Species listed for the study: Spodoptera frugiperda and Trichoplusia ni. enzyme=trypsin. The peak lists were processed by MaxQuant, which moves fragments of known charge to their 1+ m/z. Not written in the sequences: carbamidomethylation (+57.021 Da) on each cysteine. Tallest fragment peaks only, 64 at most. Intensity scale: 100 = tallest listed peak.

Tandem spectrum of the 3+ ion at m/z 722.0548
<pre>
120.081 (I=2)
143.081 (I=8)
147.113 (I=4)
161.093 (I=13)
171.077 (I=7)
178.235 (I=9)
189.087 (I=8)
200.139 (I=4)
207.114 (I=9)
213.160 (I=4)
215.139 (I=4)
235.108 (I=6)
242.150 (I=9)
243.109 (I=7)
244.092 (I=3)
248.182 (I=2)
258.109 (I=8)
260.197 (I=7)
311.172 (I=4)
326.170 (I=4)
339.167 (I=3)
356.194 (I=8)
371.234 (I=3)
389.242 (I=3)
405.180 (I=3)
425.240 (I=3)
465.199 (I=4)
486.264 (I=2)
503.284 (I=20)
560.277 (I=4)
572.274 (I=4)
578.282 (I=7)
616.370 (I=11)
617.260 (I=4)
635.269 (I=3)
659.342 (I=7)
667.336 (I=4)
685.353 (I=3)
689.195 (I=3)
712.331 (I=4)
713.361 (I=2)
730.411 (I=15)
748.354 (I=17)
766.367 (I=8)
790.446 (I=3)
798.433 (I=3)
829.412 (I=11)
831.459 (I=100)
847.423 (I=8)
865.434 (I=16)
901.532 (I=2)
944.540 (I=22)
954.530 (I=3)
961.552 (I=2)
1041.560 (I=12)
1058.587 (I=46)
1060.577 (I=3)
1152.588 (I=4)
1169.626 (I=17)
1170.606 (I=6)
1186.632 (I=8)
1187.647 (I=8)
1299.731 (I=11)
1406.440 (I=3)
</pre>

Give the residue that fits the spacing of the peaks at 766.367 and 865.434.
The residue matching the gap of 99.067 is valine (V), residue mass 99.068.

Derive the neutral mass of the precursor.
A neutral mass of 2163.143 Da follows from (m/z − 1.00728) × 3.

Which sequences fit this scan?
STSFETLVIQNITNINELK
Reliability: 99%

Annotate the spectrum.
F immonium	120.081
y1	147.113
a2	161.093
b2-H2O	171.077
b2	189.087
int(SF-CO)	207.114
int(LV)	213.160
int(TL)	215.139
int(SF)	235.108
int(IQ)	242.150
int(QN)	243.109
int(NE)	244.092
b3-H2O	258.109
y2	260.197
int(IQN)	356.194
y3-H2O	371.234
y3	389.242
b4-H2O	405.180
int(TSFE)	465.199
y4	503.284
y5	616.370
b6-H2O	635.269
y6	730.411
b7-H2O	748.354
b7	766.367
y7	831.459
b8-H2O	847.423
b8	865.434
y8	944.540
y9-NH3	1041.560
y9	1058.587
y10-NH3	1169.626
y11	1299.731